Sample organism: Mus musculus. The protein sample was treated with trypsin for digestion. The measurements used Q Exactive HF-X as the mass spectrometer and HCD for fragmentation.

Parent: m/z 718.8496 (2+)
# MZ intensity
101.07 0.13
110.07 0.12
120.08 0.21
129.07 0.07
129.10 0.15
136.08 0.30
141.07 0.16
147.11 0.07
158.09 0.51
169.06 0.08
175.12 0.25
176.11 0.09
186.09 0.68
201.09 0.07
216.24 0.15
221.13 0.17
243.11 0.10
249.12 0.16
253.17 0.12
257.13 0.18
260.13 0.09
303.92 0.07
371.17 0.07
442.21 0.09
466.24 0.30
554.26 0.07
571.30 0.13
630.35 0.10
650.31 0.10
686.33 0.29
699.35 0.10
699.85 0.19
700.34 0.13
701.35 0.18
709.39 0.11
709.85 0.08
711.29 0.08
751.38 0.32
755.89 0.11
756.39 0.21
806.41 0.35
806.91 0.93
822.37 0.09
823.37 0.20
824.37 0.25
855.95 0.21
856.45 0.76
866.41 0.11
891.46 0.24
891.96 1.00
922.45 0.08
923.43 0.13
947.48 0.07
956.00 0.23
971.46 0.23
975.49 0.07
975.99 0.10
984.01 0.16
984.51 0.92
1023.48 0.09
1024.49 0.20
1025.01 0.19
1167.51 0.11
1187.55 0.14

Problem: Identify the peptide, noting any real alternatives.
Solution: IRWDDGLDQYR
Reliability: 99%
Alternative assignments: none in contention

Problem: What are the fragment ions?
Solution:
mz,ion
175.12,y1
466.24,y3
751.38,y6
866.41,y7
1167.51,y9
571.30,b4
686.33,b5
971.46,b8
158.09,y1-NH3
253.17,b2-NH3
709.85,p-H2O 2+
101.07,Q immonium
136.08,Y immonium
Probably mixed in: NAGQAVTIVAQYRPEEYSR, 3+, precursor 718.03. Ions: b2 186.09, b3 243.11, b4 371.17, b5 442.21, y4 554.26